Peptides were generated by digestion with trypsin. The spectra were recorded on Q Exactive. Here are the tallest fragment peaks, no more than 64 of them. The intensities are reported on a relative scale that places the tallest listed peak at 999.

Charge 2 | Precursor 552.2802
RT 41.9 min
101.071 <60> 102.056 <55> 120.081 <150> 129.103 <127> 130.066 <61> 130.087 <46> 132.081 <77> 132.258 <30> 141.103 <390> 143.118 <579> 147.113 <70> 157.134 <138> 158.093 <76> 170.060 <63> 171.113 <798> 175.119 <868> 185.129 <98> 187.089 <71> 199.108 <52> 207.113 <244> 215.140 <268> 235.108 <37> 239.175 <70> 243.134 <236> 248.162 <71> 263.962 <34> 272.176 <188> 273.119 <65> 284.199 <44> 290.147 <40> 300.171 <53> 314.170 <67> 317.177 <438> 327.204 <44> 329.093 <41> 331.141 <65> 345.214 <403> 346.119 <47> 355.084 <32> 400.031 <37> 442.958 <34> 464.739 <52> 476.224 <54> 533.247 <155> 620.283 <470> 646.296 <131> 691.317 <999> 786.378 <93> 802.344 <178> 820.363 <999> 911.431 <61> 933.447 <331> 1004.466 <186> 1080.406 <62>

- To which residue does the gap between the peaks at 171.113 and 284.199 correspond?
  The gap is 113.086, which matches leucine or isoleucine (L/I), residue mass 113.084.

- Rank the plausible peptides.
  VALEASGWDR (confidence 0.99)

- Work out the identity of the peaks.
  691.317 → y6
820.363 → y7
175.119 → y1
171.113 → b2
143.118 → a2
620.283 → y5
933.447 → y8
215.140 → int(LE-CO)
243.134 → int(LE)
1004.466 → y9
802.344 → y7-H2O
533.247 → y4
157.134 → int(AL-CO)
185.129 → int(AL)
158.093 → y1-NH3
314.170 → int(ALE)
273.119 → y2-NH3
331.141 → int(SGW)
911.431 → b9-H2O
102.056 → Imm-E
476.224 → y3
284.199 → b3
290.147 → y2

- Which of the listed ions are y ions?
  y1, y2, y3, y4, y5, y6, y7, y8 and y9.